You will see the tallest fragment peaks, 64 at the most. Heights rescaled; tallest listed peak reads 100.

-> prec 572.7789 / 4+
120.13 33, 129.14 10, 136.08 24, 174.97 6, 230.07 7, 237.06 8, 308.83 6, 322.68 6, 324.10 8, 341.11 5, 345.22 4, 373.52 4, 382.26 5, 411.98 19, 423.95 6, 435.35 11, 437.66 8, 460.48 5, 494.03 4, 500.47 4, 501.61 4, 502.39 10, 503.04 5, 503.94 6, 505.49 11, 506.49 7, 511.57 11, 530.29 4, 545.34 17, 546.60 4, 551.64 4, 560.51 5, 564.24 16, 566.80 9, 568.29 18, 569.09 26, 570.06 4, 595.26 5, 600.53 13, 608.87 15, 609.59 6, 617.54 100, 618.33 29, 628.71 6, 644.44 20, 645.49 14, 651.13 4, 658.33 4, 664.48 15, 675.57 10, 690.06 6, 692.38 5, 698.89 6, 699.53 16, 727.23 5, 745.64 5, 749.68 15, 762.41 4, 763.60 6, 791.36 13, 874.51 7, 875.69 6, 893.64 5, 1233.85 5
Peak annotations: 617.54 y10(2+), 120.13 immonium F, 569.09 y9(2+), 136.08 immonium Y, 644.44 b6, 545.34 b5, 664.48 y5, 749.68 y12(2+), 791.36 b7, 435.35 y3, 511.57 y8(2+), 874.51 b8-H2O, 893.64 y7, 1233.85 y10
Shortlist:
1) ADRSDVFTYPDQTKNDFLR: confident, 99%
Mods: none; Calculated monoisotopic mass: 2287.0869 Da; Bonds covered: 9 of 18; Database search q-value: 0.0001; Measured neutral mass: 2287.086 Da

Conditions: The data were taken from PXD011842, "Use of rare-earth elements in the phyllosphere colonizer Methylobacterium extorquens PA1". organism=Methylorubrum extorquens PA1. Recorded for this sample: strain: PA1; material: bacterial cells. Cleavage enzyme: trypsin. Acquisition details: instrument Orbitrap Fusion, fragmentation HCD. Fragment tolerance: 0.5 m/z.